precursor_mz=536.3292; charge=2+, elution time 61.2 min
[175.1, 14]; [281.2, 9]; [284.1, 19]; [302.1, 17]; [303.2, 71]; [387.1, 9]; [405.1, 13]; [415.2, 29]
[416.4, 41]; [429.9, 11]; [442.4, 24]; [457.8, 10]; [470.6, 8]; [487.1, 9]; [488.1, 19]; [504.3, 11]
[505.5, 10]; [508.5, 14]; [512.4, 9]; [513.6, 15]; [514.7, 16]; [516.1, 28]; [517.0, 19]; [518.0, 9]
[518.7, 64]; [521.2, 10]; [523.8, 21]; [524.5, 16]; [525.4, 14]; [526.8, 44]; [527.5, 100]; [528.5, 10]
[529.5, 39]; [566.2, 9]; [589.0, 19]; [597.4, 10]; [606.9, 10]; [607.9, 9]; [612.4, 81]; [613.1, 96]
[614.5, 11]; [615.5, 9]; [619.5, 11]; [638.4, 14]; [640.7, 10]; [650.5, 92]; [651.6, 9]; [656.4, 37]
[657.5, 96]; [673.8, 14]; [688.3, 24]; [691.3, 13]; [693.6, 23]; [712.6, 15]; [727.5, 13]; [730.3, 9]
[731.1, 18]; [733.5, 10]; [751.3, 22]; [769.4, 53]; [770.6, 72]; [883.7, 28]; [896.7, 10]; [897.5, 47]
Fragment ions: 175.1: y1, 303.2: y2, 416.4: y3, 529.5: y4, 657.5: y5, 770.6: y6, 883.7: y7, 442.4: y7^2, 302.1: b3, 415.2: b4, 656.4: b6, 769.4: b7, 897.5: b8, 512.4: y4-NH3, 638.4: b6-H2O, 527.5: parent-H2O^2
Peptide: STIIQLLQR
ID confidence: 99%
PTMs: none; Elemental formula: C47H86N14O14; Precursor error: -0.9 ppm; Backbone bonds with an ion: 7 of 8; Observed mass: 1070.644 Da; Order not shown by the fragments: S1-T2

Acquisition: The material is from Magallana gigas. Recorded for this sample: material: gill mitochondria. Proteins were digested with trypsin. Acquired with CID fragmentation. Expect fragment mass errors of up to 0.5 m/z.